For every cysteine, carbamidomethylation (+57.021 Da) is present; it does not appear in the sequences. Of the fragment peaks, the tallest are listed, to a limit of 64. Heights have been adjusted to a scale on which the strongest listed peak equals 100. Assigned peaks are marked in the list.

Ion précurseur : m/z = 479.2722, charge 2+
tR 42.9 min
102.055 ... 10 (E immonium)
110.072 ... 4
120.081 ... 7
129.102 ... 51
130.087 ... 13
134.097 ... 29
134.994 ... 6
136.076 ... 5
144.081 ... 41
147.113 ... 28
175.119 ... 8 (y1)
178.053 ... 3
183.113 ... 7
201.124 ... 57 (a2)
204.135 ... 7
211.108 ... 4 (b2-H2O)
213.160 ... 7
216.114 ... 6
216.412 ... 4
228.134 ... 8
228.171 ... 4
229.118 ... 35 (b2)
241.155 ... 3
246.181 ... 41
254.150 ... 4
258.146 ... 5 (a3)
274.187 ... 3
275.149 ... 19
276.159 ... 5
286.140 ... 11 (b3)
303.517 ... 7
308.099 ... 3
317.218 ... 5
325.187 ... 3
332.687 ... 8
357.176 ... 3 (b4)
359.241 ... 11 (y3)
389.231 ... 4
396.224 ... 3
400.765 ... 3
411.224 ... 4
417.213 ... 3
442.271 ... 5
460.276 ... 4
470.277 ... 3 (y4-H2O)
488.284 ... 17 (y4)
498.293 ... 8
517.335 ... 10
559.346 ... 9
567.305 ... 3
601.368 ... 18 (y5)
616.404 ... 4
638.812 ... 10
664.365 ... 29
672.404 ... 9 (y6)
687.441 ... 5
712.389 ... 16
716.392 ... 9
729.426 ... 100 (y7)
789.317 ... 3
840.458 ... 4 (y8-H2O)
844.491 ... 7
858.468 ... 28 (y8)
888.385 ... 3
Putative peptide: VEGALEALR
Estimated confidence: 0.99
Alternatives: -
PTMs: none; Elemental formula: C41H72N12O14; Calculated mass: 956.5291 Da; Precursor error: +0.8 ppm; Backbone bonds with an ion: 7 of 8; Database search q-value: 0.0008; Measured neutral mass: 956.530 Da; Order not fixed by the main ion series: A7-L8

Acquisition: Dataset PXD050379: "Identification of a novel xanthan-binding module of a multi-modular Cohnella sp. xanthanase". The biological source of the sample is Cohnella sp. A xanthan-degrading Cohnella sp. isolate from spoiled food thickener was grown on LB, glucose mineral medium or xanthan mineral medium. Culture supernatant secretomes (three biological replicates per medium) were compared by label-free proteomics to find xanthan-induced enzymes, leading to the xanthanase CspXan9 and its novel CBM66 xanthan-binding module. Experimental condition: strain: 56 VKM B-36720; genome: JAZDQE000000000; material: culture supernatant (secretome); extract: in-gel tryptic digest. The protein sample was treated with trypsin for digestion. Instrument = Q Exactive HF; fragmentation = HCD.